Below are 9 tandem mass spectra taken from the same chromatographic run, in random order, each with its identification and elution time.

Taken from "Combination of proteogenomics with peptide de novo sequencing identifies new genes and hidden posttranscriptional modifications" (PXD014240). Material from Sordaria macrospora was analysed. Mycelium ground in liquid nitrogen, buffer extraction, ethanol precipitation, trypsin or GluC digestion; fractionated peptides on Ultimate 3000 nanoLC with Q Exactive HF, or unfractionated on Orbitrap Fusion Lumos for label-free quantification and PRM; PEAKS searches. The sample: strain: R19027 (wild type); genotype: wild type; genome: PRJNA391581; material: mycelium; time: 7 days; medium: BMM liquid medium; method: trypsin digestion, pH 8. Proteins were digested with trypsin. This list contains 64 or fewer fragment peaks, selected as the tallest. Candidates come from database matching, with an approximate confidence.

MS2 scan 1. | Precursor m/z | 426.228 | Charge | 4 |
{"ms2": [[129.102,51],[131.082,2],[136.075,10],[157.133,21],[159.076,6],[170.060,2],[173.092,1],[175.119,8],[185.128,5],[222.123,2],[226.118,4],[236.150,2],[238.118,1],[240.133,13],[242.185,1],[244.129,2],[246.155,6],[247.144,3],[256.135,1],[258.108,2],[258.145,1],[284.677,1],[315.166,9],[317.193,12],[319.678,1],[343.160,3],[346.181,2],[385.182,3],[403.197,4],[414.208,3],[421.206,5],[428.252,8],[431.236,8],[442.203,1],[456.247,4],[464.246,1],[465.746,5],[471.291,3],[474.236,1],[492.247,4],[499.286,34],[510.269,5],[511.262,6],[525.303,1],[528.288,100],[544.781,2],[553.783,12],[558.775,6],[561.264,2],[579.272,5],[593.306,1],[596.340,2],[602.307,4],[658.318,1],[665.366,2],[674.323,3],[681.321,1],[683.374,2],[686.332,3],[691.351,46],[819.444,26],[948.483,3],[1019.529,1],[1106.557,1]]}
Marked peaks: [(528.288, "y5"), (691.351, "y6"), (499.286, "b5"), (819.444, "y7"), (157.133, "a2"), (240.133, "internal-EK-H2O"), (317.193, "y3"), (553.783, "y10²⁺"), (136.075, "imm. Y"), (315.166, "internal-KDA"), (175.119, "y1"), (428.252, "b4"), (431.236, "y4"), (511.262, "y5-NH3"), (159.076, "internal-SA"), (246.155, "y2"), (510.269, "y9²⁺"), (465.746, "y8-H2O²⁺"), (185.128, "b2"), (421.206, "internal-EKY"), (492.247, "internal-AEKY"), (602.307, "y11²⁺"), (403.197, "internal-EKY-H2O"), (674.323, "y6-NH3"), (948.483, "y8"), (471.291, "a5"), (686.332, "y13-H2O²⁺"), (414.208, "y4-NH3"), (131.082, "internal-SA-CO"), (544.781, "y10-H2O²⁺"), (244.129, "internal-KD"), (596.340, "b6"), (683.374, "b7"), (346.181, "y6²⁺"), (665.366, "b7-H2O"), (258.145, "internal-EK"), (593.306, "y11-H2O²⁺"), (256.135, "y5-NH3²⁺"), (242.185, "internal-LK"), (1106.557, "y10"), (1019.529, "y9")]
Top candidate: ALKDAPSAEKYPNAAR
Est. probability: 0.99
tR = 12.4 min

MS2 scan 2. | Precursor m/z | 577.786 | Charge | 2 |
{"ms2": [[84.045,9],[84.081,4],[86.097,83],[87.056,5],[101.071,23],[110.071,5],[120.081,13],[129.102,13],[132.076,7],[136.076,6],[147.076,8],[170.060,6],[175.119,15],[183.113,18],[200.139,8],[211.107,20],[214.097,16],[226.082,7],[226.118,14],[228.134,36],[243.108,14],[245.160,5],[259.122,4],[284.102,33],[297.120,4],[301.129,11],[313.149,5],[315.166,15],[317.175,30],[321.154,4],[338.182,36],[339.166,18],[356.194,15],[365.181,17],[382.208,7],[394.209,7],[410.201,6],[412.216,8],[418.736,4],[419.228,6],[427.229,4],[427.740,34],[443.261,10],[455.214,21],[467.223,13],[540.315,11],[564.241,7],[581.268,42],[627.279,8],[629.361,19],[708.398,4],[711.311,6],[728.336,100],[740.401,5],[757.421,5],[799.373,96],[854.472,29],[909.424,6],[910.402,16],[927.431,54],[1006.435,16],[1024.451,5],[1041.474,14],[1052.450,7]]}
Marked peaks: [(728.336, "y5"), (799.373, "y6"), (86.097, "imm. L/I"), (927.431, "y7"), (581.268, "y4"), (228.134, "b2"), (338.182, "y2"), (101.071, "imm. Q"), (455.214, "y7-H2O²⁺"), (211.107, "b2-NH3"), (339.166, "b3-NH3"), (910.402, "y7-NH3"), (175.119, "y1"), (356.194, "b3"), (243.108, "internal-NQ"), (1041.474, "y8"), (467.223, "y3"), (120.081, "imm. F"), (84.045, "imm. E-H2O"), (200.139, "a2"), (564.241, "y4-NH3"), (136.076, "imm. Y"), (909.424, "y7-H2O"), (410.201, "b4-NH3"), (711.311, "y5-NH3"), (87.056, "imm. N"), (1024.451, "y8-NH3"), (427.229, "b4"), (321.154, "y2-NH3")]
Top candidate: LNQAFNEYR
Est. probability: 0.99
tR = 24.4 min

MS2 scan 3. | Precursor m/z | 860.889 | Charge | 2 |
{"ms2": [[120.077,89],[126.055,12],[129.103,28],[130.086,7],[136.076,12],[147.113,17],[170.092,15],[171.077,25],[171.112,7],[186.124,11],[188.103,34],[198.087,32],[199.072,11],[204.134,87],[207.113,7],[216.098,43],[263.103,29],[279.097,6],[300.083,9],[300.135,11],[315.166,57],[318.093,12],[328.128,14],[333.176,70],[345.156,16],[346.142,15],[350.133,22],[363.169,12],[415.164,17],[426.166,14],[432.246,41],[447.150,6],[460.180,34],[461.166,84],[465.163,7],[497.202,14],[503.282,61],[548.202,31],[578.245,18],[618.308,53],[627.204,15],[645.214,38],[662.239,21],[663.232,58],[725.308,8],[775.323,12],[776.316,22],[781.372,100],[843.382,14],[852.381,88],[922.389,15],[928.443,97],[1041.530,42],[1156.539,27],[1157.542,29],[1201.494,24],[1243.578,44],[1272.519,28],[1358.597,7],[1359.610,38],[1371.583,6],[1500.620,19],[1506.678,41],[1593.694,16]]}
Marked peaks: [(781.372, "y7"), (928.443, "y8"), (852.381, "p-NH3²⁺"), (204.134, "y2"), (461.166, "b4-NH3"), (333.176, "y3"), (503.282, "y5"), (663.232, "b6-NH3"), (315.166, "y3-H2O"), (618.308, "y6"), (1243.578, "y11"), (216.098, "b2"), (1041.530, "y9"), (432.246, "y4"), (460.180, "b4-H2O"), (188.103, "a2"), (198.087, "b2-H2O"), (548.202, "b5-NH3"), (263.103, "internal-FD"), (1157.542, "y10 isotope"), (1272.519, "b11-NH3"), (129.103, "y1-H2O"), (1156.539, "y10"), (350.133, "internal-SFD"), (776.316, "b7-NH3"), (662.239, "b6-H2O"), (1500.620, "b13-NH3"), (147.113, "y1"), (345.156, "b3-H2O"), (346.142, "b3-NH3"), (922.389, "b8-H2O"), (426.166, "internal-FYD"), (497.202, "internal-FYDA"), (318.093, "internal-DSD"), (775.323, "b7-H2O"), (136.076, "imm. Y"), (363.169, "b3"), (199.072, "b2-NH3"), (186.124, "y2-H2O"), (300.083, "internal-DSD-H2O"), (130.086, "y1-NH3"), (465.163, "internal-FDSD"), (171.112, "internal-AV"), (1358.597, "y12"), (1371.583, "b12-NH3"), (279.097, "internal-YD")]
Top candidate: QSFDSDLFYDAVEGK
Est. probability: 0.99
tR = 71.8 min

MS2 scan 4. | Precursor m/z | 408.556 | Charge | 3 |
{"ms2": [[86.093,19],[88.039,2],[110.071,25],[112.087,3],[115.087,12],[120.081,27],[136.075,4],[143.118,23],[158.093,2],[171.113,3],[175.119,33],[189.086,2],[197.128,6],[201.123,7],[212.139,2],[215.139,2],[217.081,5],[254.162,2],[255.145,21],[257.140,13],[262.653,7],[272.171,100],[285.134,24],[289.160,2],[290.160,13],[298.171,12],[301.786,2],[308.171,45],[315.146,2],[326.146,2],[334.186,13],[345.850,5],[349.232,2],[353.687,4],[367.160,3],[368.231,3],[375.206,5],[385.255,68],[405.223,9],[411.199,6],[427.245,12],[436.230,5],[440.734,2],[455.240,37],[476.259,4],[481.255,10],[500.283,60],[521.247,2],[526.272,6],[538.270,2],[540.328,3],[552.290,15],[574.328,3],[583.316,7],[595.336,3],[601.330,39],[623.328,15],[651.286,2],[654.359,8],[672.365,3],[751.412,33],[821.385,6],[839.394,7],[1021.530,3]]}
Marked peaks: [(272.171, "y2"), (385.255, "y3"), (500.283, "y4"), (308.171, "b3"), (601.330, "y5"), (455.240, "b4"), (751.412, "y7-H2O"), (175.119, "y1"), (120.081, "imm. F"), (110.071, "imm. H"), (285.134, "internal-HF"), (143.118, "a2"), (255.145, "y2-NH3"), (552.290, "b5"), (623.328, "b6"), (257.140, "internal-HF-CO"), (290.160, "b3-H2O"), (427.245, "a4"), (654.359, "y6-H2O"), (583.316, "y5-H2O"), (411.199, "b8-H2O²⁺"), (821.385, "b8-H2O"), (217.081, "internal-TD"), (353.687, "b7-H2O²⁺"), (112.087, "imm. R-NH3"), (171.113, "b2"), (672.365, "y6"), (368.231, "y3-NH3"), (595.336, "a6"), (158.093, "y1-NH3"), (254.162, "y2-H2O"), (189.086, "internal-TD-CO"), (88.039, "imm. D")]
Top candidate: GLHFPATDIPR
Est. probability: 0.99
tR = 42.6 min

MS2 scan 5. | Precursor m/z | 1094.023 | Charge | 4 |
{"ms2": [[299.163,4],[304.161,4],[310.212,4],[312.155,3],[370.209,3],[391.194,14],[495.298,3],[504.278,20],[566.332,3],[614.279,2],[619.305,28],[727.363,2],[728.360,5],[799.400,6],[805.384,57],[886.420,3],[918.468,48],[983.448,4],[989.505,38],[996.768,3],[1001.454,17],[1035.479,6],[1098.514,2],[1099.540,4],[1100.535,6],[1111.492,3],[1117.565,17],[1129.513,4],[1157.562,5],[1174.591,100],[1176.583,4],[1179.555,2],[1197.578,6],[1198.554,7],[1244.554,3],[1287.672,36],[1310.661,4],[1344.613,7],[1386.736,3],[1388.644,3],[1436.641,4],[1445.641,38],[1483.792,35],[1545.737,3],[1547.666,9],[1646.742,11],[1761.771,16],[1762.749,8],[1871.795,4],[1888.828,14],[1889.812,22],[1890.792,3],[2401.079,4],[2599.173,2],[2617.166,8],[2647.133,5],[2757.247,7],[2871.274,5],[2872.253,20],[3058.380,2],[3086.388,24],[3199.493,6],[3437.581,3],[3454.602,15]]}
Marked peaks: [(1174.591, "y10"), (805.384, "y6"), (918.468, "y7"), (989.505, "y8"), (1445.641, "b26²⁺"), (1287.672, "y11"), (1483.792, "y13"), (619.305, "y5"), (3086.388, "b28"), (504.278, "y4"), (2872.253, "b26-H2O"), (1117.565, "y9"), (1761.771, "b15"), (391.194, "y3"), (1646.742, "b14"), (1547.666, "b13"), (2617.166, "b23"), (2757.247, "b25-H2O"), (1344.613, "b24²⁺"), (1198.554, "b10"), (1035.479, "b9"), (3199.493, "b29"), (1100.535, "y9-NH3"), (1157.562, "y10-NH3"), (304.161, "y2"), (310.212, "internal-PVL"), (1436.641, "b26-H2O²⁺"), (3437.581, "b32-H2O"), (370.209, "internal-LGQA"), (1386.736, "y12"), (566.332, "internal-PVLGQA"), (312.155, "internal-DPV"), (2599.173, "b23-H2O"), (614.279, "b5"), (727.363, "b6")]
Top candidate: IEEQNLNGHYFSDVDQPGKETSQASDPVLGQALWDLSER
Est. probability: 0.99
tR = 75.4 min

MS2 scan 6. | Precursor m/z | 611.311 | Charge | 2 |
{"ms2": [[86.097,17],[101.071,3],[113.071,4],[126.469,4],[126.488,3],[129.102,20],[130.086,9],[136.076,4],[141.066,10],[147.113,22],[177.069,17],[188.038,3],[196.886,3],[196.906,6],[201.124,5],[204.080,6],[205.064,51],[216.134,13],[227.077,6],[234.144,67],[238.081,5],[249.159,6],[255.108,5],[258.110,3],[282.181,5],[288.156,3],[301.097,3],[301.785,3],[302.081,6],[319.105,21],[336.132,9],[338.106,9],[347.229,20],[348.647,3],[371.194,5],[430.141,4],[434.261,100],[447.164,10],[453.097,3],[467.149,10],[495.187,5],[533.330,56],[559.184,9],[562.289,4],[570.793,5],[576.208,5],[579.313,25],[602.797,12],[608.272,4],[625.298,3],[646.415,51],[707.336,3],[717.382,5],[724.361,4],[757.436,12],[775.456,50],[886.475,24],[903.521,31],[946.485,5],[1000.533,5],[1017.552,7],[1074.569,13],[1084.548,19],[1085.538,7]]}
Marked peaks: [(434.261, "y4"), (234.144, "y2"), (533.330, "y5"), (646.415, "y6"), (205.064, "b2"), (775.456, "y7"), (903.521, "y8"), (579.313, "p-CH4SO²⁺"), (147.113, "y1"), (319.105, "b3"), (347.229, "y3"), (129.102, "y1-H2O"), (86.097, "imm. L/I"), (177.069, "a2"), (216.134, "y2-H2O"), (1074.569, "y10"), (602.797, "p-NH3²⁺"), (447.164, "b4"), (141.066, "b2-CH4SO"), (559.184, "b5-NH3"), (130.086, "y1-NH3"), (1017.552, "y9"), (302.081, "b3-NH3"), (255.108, "b3-CH4SO"), (201.124, "internal-SL"), (576.208, "b5"), (371.194, "internal-QEL"), (1000.533, "y9-NH3"), (430.141, "b4-NH3"), (724.361, "b7-CH4SO"), (625.298, "b6-CH4SO"), (101.071, "imm. Q"), (301.097, "b3-H2O"), (288.156, "internal-SLS"), (258.110, "internal-QE")]
Top candidate: M[Oxidation]GNQELVSLSK
Est. probability: 0.99
tR = 30.1 min

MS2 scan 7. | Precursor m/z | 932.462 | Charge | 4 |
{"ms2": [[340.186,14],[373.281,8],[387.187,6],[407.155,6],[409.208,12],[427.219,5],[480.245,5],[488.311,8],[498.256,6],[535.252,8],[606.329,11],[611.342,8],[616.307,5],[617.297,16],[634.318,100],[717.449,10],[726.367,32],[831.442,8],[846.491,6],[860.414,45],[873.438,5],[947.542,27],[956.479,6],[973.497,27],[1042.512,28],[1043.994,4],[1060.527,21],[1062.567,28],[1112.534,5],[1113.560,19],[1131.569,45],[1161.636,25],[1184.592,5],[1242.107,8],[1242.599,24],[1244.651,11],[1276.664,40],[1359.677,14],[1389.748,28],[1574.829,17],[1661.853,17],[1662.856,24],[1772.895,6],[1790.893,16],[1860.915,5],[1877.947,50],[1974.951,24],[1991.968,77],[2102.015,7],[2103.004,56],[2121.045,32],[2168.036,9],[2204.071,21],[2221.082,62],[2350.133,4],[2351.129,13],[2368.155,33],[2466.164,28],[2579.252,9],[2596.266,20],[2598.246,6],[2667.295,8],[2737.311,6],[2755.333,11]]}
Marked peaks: [(634.318, "b5"), (1991.968, "y18"), (2221.082, "y20"), (2103.004, "y19-NH3"), (1877.947, "y17"), (860.414, "b7"), (1131.569, "b10"), (1276.664, "y11"), (2368.155, "y21"), (1062.567, "y9"), (1042.512, "b9-H2O"), (1389.748, "y12"), (2466.164, "y22-NH3"), (973.497, "b8"), (947.542, "y8"), (1161.636, "y10"), (1974.951, "y18-NH3"), (1662.856, "y15 isotope"), (2204.071, "y20-NH3"), (1060.527, "b9"), (2596.266, "y23"), (1113.560, "b10-H2O"), (1661.853, "y15"), (1574.829, "y14"), (1790.893, "y16"), (617.297, "b5-NH3"), (1359.677, "b12"), (340.186, "internal-PEI"), (2351.129, "y21-NH3"), (606.329, "a5"), (1244.651, "b11"), (717.449, "y6"), (2579.252, "y23-NH3"), (2667.295, "y24"), (373.281, "y3"), (535.252, "b4"), (611.342, "internal-PEISAL"), (1242.107, "y22²⁺"), (488.311, "y4"), (831.442, "y15²⁺"), (2102.015, "y19-H2O"), (387.187, "internal-SALD"), (407.155, "internal-DQY"), (498.256, "internal-PEISA"), (846.491, "y7"), (956.479, "y26³⁺"), (1772.895, "y16-H2O"), (2737.311, "y25-NH3"), (1184.592, "y21²⁺"), (427.219, "internal-PEIS"), (616.307, "b5-H2O"), (1860.915, "y17-NH3"), (2350.133, "y21-H2O")]
Top candidate: KDQYVPEISALDFTQNSESGQLDVDTETKDLLK
Est. probability: 0.99
tR = 76.0 min

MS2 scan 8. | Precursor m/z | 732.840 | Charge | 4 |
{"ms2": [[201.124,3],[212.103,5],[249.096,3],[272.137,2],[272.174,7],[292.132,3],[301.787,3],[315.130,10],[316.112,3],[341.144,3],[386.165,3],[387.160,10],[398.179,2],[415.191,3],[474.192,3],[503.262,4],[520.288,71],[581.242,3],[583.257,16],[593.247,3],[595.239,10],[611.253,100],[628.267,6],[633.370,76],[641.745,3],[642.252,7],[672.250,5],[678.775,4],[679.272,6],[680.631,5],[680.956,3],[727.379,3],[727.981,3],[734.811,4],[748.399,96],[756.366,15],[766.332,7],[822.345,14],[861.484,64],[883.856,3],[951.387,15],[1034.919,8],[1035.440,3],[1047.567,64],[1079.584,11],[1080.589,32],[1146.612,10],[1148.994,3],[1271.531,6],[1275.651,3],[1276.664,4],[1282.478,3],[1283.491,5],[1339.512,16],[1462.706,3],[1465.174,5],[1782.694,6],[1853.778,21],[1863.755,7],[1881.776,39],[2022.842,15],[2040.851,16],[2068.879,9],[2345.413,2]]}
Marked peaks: [(611.253, "b5"), (748.399, "y6"), (633.370, "y5"), (520.288, "y4"), (861.484, "y7"), (1047.567, "y8"), (1881.776, "b17"), (1853.778, "a17"), (583.257, "a5"), (1339.512, "b12"), (951.387, "b8"), (822.345, "b7"), (1146.612, "y9"), (387.160, "b3"), (1863.755, "b17-H2O"), (1782.694, "b16"), (212.103, "internal-PN"), (503.262, "y4-NH3"), (1276.664, "y10 isotope"), (641.745, "b11²⁺"), (1275.651, "y10"), (341.144, "internal-PNE"), (1282.478, "b11"), (316.112, "internal-GEE"), (474.192, "b4"), (593.247, "b5-H2O"), (272.137, "b2")]
Top candidate: DRDSHPNESEDGKGEEVWIDLPTFR
Est. probability: 0.99
Probably mixed in: AENAPIIPDWNPK [z=2] - b3 315.130, b4 386.165, y6 756.366, y9 1079.584
tR = 59.1 min

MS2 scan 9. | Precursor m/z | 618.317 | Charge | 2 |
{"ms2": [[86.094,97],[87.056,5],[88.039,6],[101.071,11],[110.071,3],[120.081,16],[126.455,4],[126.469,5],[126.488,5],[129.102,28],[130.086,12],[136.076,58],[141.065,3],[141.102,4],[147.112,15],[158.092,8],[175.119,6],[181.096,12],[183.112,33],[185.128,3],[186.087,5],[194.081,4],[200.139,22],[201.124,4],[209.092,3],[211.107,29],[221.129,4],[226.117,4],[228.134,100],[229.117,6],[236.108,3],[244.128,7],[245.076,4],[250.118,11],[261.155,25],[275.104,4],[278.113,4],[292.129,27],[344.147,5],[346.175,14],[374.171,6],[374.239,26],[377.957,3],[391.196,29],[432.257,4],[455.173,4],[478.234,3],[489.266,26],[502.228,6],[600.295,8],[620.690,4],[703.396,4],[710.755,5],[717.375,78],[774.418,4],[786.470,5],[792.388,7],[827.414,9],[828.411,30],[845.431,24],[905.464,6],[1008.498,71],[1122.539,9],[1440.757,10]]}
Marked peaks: [(228.134, "b2"), (86.094, "imm. L/I"), (717.375, "y6"), (1008.498, "y8"), (136.076, "imm. Y"), (828.411, "y7-NH3"), (391.196, "b3"), (211.107, "b2-NH3"), (129.102, "y1-H2O"), (292.129, "internal-YQ"), (374.239, "y3"), (489.266, "y4"), (261.155, "y2"), (845.431, "y7"), (200.139, "a2"), (147.112, "y1"), (130.086, "y1-NH3"), (101.071, "imm. Q"), (250.118, "internal-NY-CO"), (1122.539, "y9"), (600.295, "y5-H2O"), (244.128, "y2-NH3"), (374.171, "b3-NH3"), (502.228, "b4-NH3"), (229.117, "internal-VE"), (88.039, "imm. D"), (87.056, "imm. N"), (344.147, "internal-VED"), (245.076, "internal-ED"), (201.124, "internal-VE-CO"), (278.113, "internal-NY")]
Top candidate: LNYQVEDLNK
Est. probability: 0.99
tR = 34.1 min